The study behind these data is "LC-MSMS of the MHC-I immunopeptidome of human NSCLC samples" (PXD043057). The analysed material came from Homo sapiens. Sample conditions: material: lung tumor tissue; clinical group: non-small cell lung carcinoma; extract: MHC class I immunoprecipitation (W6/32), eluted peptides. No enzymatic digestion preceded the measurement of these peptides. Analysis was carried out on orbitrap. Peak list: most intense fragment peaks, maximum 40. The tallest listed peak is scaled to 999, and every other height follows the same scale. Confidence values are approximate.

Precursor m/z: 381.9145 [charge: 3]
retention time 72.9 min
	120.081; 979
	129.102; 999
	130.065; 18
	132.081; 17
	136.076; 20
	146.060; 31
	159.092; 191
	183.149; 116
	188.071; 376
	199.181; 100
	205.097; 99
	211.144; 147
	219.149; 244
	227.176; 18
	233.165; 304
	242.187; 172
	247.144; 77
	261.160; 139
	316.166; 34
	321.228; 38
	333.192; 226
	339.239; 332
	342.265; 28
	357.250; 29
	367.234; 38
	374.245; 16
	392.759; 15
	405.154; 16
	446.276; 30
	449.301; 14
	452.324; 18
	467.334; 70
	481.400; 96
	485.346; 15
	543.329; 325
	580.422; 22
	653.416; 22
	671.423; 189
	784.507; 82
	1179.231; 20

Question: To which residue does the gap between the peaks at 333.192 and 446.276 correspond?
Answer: The interval measures 113.084 and matches leucine or isoleucine (L/I), residue mass 113.084.

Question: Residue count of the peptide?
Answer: A total of 9 residues.

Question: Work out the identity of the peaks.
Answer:
- imm F, 120.081
- internal LKP, 339.239
- y4, 543.329
- internal FL-28, 233.165
- a2, 219.149
- y2, 333.192
- imm W, 159.092
- y5, 671.423
- internal LK, 242.187
- internal PL, 211.144
- internal FL, 261.160
- internal PL-28, 183.149
- internal LL-28, 199.181
- y1, 205.097
- y6, 784.507
- b2, 247.144
- internal KPLK, 467.334
- y2-17, 316.166
- y3, 446.276
- internal LL, 227.176
- internal LLKP, 452.324
- internal FLL, 374.245
- y6^2+, 392.759
- y7^2+, 449.301

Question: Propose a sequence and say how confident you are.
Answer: VFLLKPLKW (almost certain, 99%)

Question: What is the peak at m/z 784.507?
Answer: The identity of the m/z 784.507 peak is y6: the last 6 residues (LKPLKW), charge 1+.

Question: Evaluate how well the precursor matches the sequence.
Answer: We calculate m/z 381.9145, so the error is +0.1 ppm.

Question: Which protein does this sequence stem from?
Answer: Charged multivesicular body protein 7 (CHMP7, Q8WUX9), residues 125 to 133.

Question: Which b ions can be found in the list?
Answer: b2.